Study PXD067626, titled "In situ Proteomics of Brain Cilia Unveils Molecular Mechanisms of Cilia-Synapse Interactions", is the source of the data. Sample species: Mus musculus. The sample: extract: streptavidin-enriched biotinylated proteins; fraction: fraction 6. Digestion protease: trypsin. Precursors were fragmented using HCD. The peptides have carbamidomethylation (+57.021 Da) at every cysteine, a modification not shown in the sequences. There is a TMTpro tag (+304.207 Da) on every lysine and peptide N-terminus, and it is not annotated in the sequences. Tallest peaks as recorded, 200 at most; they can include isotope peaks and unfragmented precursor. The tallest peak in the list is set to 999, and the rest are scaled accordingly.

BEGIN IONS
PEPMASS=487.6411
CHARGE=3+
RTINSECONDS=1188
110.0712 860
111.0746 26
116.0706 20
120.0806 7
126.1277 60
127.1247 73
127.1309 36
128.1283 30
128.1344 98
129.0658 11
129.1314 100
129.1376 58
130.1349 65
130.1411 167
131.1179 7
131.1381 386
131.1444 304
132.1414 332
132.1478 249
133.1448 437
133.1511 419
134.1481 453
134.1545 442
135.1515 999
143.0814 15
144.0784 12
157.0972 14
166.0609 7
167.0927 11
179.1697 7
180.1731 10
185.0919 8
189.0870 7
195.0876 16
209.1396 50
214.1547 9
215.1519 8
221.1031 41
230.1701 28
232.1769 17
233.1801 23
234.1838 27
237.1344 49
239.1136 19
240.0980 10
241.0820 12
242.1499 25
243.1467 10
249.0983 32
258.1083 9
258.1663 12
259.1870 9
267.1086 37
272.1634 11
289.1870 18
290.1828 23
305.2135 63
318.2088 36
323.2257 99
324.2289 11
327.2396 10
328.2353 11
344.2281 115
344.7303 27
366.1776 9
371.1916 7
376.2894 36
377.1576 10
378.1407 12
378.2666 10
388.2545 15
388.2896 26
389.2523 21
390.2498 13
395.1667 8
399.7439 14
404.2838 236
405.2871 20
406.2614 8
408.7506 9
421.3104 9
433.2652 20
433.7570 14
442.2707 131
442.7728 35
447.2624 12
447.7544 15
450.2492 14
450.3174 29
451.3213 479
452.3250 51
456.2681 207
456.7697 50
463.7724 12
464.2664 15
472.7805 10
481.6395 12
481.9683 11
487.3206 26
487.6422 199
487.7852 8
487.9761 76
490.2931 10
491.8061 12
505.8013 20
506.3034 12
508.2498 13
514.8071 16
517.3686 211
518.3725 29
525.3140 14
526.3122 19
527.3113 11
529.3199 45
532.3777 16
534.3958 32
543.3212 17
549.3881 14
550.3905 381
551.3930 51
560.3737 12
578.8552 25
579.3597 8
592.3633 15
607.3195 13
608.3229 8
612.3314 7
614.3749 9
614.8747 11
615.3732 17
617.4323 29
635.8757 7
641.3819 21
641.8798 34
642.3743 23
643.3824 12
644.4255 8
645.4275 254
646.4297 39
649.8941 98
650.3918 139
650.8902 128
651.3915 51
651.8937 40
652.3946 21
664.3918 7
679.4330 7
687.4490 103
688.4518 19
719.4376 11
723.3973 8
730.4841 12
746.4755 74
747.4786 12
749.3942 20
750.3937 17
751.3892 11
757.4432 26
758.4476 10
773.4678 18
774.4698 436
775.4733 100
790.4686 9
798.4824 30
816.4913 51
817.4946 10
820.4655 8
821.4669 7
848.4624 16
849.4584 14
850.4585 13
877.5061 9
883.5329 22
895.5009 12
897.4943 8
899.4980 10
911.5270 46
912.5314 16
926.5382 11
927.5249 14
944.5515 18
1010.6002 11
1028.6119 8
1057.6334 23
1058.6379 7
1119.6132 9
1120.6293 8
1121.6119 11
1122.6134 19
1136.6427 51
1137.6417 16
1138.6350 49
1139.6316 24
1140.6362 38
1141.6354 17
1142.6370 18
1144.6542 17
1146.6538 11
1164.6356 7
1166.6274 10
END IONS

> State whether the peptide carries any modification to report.
No.

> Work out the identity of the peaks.
451.3213 -> y1+ +K, 550.3905 -> y2+ +V, 687.4490 -> y3+ +H, 344.2281 -> y3++, 816.4913 -> y4+ +E, 408.7506 -> y4++, 944.5515 -> y5+ +Q, 472.7805 -> y5++, 1057.6334 -> y6+ +L, 529.3199 -> y6++, 404.2838 -> b1+ +V, 517.3686 -> b2+ +L, 645.4275 -> b3+ +Q, 774.4698 -> b4+ +E, 911.5270 -> b5+ +H, 456.2681 -> b5++, 1010.6002 -> b6+ +V, 505.8013 -> b6++, 532.3777 -> y2-H2O+, 798.4824 -> y4-H2O+, 399.7439 -> y4-H2O++, 926.5382 -> y5-H2O+, 927.5249 -> y5-NH3+, 463.7724 -> y5-H2O++, 464.2664 -> y5-NH3++, 757.4432 -> b4-NH3+, 447.2624 -> b5-H2O++, 447.7544 -> b5-NH3++, 376.2894 -> a1+, 617.4323 -> a3+, 746.4755 -> a4+, 883.5329 -> a5+, 481.6395 -> precursor-H2O+++, 487.6422 -> precursor+++, 209.1396 -> int HV-CO, 214.1547 -> int LQ-CO, 237.1344 -> int HV, 239.1136 -> int EH-CO, 240.0980 -> int QE-H2O, 242.1499 -> int LQ, 249.0983 -> int EH-H2O, 258.1083 -> int QE, 267.1086 -> int EH, 366.1776 -> int EHV, 371.1916 -> int LQE, 377.1576 -> int QEH-H2O, 395.1667 -> int QEH, 508.2498 -> int LQEH, 110.0712 -> Imm-H, 305.2135 -> tag ion, 126.1277 -> reporter, 127.1247 -> reporter, 127.1309 -> reporter, 128.1283 -> reporter, 128.1344 -> reporter, 129.1314 -> reporter, 129.1376 -> reporter, 130.1349 -> reporter, 130.1411 -> reporter, 131.1381 -> reporter, 131.1444 -> reporter, 132.1414 -> reporter, 132.1478 -> reporter, 133.1448 -> reporter, 133.1511 -> reporter, 134.1481 -> reporter, 134.1545 -> reporter, 135.1515 -> reporter, 111.0746 -> Imm-H iso1, 344.7303 -> y3++ iso1, 405.2871 -> b1+ iso1, 452.3250 -> y1+ iso1, 456.7697 -> b5++ iso1, 487.9761 -> precursor+++ iso1, 506.3034 -> b6++ iso1, 518.3725 -> b2+ iso1, 551.3930 -> y2+ iso1, 646.4297 -> b3+ iso1, 688.4518 -> y3+ iso1, 747.4786 -> a4+ iso1, 758.4476 -> b4-NH3+ iso1, 775.4733 -> b4+ iso1, 817.4946 -> y4+ iso1, 912.5314 -> b5+ iso1, 1058.6379 -> y6+ iso1

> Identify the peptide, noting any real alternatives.
VLQEHVK (very strong)

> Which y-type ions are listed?
y1, y2, y3, y4, y5 and y6.

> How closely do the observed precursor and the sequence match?
Expected m/z 487.6409; deviation +0.5 ppm.